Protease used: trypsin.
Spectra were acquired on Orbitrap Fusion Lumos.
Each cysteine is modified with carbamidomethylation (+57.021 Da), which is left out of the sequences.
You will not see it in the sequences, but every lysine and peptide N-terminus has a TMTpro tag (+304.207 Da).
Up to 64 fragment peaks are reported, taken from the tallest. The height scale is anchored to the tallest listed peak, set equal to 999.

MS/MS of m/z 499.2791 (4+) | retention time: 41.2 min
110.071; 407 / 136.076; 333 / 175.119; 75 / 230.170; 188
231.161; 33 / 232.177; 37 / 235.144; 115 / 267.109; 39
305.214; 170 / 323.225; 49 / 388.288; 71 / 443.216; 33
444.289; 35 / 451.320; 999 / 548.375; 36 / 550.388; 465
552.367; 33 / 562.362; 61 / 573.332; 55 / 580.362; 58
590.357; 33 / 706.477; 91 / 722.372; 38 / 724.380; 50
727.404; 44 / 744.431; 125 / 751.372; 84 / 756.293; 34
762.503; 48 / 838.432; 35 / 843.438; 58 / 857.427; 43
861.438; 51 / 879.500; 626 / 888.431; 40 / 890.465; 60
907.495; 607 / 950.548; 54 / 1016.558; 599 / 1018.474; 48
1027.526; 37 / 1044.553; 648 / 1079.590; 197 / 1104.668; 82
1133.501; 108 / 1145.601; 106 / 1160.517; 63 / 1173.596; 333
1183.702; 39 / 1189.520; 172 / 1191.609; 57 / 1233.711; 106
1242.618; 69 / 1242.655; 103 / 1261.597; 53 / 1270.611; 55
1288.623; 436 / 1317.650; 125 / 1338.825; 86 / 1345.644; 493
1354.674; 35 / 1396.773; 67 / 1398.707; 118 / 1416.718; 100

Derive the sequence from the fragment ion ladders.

The uncharged mass of the precursor at m/z 499.2791 (4+) is 1993.087 Da.

Starting from water plus a proton (19.018), the y series reads from the C-terminus:
y1 451.320: +432.302 = K(+304.21)
y2 550.388: +99.068 = V
y(n) 706.477: +156.089 = a gap that could be R, or G + V
y(n) 950.548: +244.071 = a gap that could be D + E, or M(+15.99) + P
Between the last y ion and the whole peptide (MH+): 1043.55 = a gap, not read here

Beginning at a proton (1.007), read the b ions from the N-terminus:
b2 590.357: +589.350 = a gap that could be E + R, or V + W, after taking off the terminal +304.21
b4 744.431: +154.074 = a gap that could be G + P
b5 907.495: +163.064 = Y
b6 1044.553: +137.058 = H
b7 1173.596: +129.043 = E
b8 1288.623: +115.027 = tentatively D
b9 1345.644: +57.021 = G
The whole peptide (MH+ - H2O) lies 630.44 above the last b ion, matching a gap, not read here

The complement of y 550.388 lies 99.07 from b 1345.644: V

Result: <gap 589.350><gap 154.074>YHE<gap 115.027>GVVK, incomplete where a mass is shown.

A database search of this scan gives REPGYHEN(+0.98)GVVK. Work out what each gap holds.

589.350 Da is (+304.21)-RE, whose residues add up to 589.351.
154.074 Da is PG, whose residues add up to 154.074.
115.027 Da is N(+0.98), whose residues add up to 115.027.
The whole peptide comes to 1993.088 Da, against 1993.087 measured.

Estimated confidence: 0.99
Ions assigned: 110.071 -> imm(H) | 136.076 -> imm(Y) | 231.161 -> b1^2+ | 267.109 -> int HE | 305.214 -> whole tag | 451.320 -> y1 | 550.388 -> y2 | 562.362 -> a2 | 573.332 -> b2-17 | 590.357 -> b2 | 706.477 -> y4 | 727.404 -> b4-17 | 744.431 -> b4 | 879.500 -> a5 | 890.465 -> b5-17 | 907.495 -> b5 | 950.548 -> y6 | 1016.558 -> a6 | 1027.526 -> b6-17 | 1044.553 -> b6 | 1145.601 -> a7 | 1173.596 -> b7 | 1270.611 -> b8-18 | 1288.623 -> b8 | 1317.650 -> a9 | 1345.644 -> b9